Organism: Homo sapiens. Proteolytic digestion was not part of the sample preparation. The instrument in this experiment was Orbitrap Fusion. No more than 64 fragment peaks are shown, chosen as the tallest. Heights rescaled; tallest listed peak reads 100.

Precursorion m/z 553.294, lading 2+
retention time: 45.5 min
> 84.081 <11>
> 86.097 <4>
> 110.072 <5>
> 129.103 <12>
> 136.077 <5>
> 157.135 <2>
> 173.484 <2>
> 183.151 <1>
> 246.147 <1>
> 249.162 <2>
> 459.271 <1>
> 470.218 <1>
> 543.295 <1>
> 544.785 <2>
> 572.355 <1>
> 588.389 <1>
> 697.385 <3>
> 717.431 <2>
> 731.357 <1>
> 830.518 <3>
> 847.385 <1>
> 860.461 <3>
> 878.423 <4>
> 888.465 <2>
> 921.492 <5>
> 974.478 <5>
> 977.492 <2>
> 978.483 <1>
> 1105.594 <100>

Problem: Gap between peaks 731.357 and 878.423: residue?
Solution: Between the peaks lies a gap of 147.066, matching phenylalanine (F), for which the residue mass is 147.068.

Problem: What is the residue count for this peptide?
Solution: It contains 9 residues.

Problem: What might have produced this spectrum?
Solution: KVFNAHYNL (confidence 0.99)

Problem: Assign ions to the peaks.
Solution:
ion	m/z
precursor	1105.594
imm K-17	84.081
imm Y	136.077
imm H	110.072
y7	878.423
imm L/I	86.097
b6	697.385
precursor-17^2	544.785
y8	977.492
b5-17	543.295
y2	246.147
y6	731.357

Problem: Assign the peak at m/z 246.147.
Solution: What appears at m/z 246.147 is y2, namely the last 2 residues (NL), charge 1+.

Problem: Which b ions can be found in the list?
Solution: b6.